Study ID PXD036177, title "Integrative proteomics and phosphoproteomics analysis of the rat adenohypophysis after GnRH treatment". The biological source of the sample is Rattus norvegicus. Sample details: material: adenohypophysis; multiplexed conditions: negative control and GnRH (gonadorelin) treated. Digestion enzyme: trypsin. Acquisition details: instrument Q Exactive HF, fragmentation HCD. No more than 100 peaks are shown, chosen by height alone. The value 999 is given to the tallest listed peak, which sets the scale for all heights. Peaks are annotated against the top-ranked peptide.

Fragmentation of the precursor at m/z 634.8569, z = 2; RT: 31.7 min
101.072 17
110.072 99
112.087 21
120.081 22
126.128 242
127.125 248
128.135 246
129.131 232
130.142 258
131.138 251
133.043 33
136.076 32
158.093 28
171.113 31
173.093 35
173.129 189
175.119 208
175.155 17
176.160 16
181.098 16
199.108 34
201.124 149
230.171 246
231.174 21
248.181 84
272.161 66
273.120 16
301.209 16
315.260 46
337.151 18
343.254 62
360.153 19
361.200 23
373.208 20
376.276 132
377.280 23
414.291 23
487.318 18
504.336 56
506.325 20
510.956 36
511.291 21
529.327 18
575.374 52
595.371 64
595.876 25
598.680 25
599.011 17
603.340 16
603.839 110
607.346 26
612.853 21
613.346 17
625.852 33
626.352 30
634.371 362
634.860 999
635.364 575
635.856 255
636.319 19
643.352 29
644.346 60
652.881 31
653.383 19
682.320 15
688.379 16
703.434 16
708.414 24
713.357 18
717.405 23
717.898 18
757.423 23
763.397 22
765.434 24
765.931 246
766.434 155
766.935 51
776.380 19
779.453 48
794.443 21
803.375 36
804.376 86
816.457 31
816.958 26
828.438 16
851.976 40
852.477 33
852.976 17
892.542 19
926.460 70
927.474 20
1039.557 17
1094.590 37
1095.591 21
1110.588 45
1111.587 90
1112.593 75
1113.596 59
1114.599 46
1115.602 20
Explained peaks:
112.09,Imm-R-NH3
126.13,reporter ion
127.13,reporter ion
128.14,reporter ion
129.13,reporter ion
130.14,reporter ion
131.14,reporter ion
136.08,Imm-Y
158.09,y1-NH3
175.12,y1
230.17,tag ion
231.17,tag ion iso1
272.16,ALS internal
273.12,y2-NH3
315.26,a1
343.25,b1
360.15,y3-NH3
373.21,TALS internal
625.85,p-H2O^2
626.35,p-H2O^2 iso1
634.86,p^2
635.36,p^2 iso1
708.41,b4
763.40,y7
779.45,b5
892.54,b6
926.46,y8
1094.59,b8
1095.59,b8 iso1
Best hit: (tmt)-IYTTALSDR (almost certain)
Mods: a TMT 6/10/11-plex tag on the N-terminus; Chemical formula: C53[13C]4H94N13[15N]O18; Share of listed intensity explained: 54%; Bond coverage: 6 of 8